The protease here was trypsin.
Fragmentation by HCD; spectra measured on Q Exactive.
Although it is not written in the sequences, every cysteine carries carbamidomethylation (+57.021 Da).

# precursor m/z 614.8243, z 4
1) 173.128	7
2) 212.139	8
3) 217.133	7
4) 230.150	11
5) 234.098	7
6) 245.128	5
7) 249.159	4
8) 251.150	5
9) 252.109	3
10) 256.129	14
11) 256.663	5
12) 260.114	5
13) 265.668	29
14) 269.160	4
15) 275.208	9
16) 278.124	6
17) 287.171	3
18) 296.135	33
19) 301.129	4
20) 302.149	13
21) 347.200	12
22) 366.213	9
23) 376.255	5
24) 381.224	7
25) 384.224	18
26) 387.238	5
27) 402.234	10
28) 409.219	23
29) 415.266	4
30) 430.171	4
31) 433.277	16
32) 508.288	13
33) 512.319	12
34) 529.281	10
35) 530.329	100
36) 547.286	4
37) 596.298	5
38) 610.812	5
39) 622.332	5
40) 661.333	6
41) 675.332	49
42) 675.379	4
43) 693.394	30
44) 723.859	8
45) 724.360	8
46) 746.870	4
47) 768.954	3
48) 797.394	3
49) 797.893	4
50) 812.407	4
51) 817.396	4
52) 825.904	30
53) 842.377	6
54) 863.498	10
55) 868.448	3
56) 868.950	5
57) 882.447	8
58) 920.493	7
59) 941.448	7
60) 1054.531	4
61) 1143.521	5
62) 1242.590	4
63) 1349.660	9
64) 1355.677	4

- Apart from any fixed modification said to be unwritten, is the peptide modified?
  No modifications to list.

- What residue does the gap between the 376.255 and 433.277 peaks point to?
  Delta = 57.022; match: glycine (G) (residue mass 57.021).

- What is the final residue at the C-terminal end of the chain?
  Lysine, i.e. K.

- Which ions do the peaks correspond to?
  {"internal TK-H2O": 212.14, "internal PF-CO": 217.13, "internal TK": 230.15, "internal PF": 245.13, "internal HL": 251.15, "internal PGT": 256.13, "y5-H2O^2": 256.66, "y5^2": 265.67, "internal GTK-H2O": 269.16, "y2": 275.21, "b3-H2O": 278.12, "internal GTK": 287.17, "b3": 296.14, "internal HY": 301.13, "internal PFG": 302.15, "y6^2": 347.20, "y3": 376.26, "a4": 381.22, "internal PGTK": 384.22, "b4": 409.22, "y4-H2O": 415.27, "internal HYE": 430.17, "y4": 433.28, "b5": 508.29, "y5-H2O": 512.32, "b11^2": 529.28, "y5": 530.33, "b12^2": 610.81, "b6": 622.33, "b13^2": 675.33, "y6-H2O": 675.38, "y6": 693.39, "b14^2": 723.86, "b14^2 13C": 724.36, "b15^2": 797.39, "b15^2 13C": 797.89, "b16-NH3^2": 817.40, "b16^2": 825.90, "y8": 863.50, "b17^2": 882.45, "b10": 920.49, "b13": 1349.66}

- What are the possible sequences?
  {"GTHLVNAGGIHYEPFGIYPGTKK": 0.99}

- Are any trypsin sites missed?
  Yes; the enzyme missed 1, after K22.

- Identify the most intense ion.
  The peak at m/z 530.329 belongs to y5, i.e. the last 5 residues (PGTKK), charge 1+.

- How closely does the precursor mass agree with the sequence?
  Calculated m/z 614.8235 implies an error of +1.3 ppm.

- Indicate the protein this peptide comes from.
  Methionine-binding lipoprotein MetQ (metQ, C7G9Q7), residues 137 to 159.